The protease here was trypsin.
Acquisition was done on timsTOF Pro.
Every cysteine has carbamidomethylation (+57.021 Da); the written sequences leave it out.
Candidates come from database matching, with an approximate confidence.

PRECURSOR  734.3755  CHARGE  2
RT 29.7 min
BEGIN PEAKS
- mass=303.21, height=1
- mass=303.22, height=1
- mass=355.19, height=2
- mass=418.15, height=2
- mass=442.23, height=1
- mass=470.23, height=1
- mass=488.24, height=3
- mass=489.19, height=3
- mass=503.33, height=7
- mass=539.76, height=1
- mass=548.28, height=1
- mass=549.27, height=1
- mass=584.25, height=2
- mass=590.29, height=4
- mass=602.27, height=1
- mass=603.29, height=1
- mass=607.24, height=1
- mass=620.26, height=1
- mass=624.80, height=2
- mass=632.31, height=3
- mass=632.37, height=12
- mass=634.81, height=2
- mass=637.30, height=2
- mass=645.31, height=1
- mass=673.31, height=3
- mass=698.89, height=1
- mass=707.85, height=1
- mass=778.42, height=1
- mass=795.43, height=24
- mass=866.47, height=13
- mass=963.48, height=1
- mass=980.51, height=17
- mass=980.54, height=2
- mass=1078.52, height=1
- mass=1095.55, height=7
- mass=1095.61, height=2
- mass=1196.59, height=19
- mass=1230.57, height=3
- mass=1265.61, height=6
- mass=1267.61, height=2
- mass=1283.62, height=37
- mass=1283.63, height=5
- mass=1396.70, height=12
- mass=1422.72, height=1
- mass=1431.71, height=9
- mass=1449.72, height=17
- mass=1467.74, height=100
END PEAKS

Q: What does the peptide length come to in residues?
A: Peptide length = 13 residues.

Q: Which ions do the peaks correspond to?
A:
y2	303.21
y4	503.33
y5	632.37
y6	795.43
y7	866.47
y8	980.51
y9	1095.55
y9 2+	548.28
y10	1196.59
y11	1283.63
y12	1396.70
b5	488.24
b6	602.27
b7	673.31
y6-NH3	778.42
y8-NH3	963.48
y9-NH3	1078.52
y9-NH3 2+	539.76
y10-NH3 2+	590.29
y11-H2O	1265.61
b4-H2O	355.19
b5-H2O	470.23
precursor	1467.74
int(STDN)	418.15

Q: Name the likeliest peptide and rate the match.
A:
* ALSTDNAYESLKR (0.99)

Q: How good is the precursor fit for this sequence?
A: The calculated m/z comes out at 734.3755, for an error of -0.1 ppm.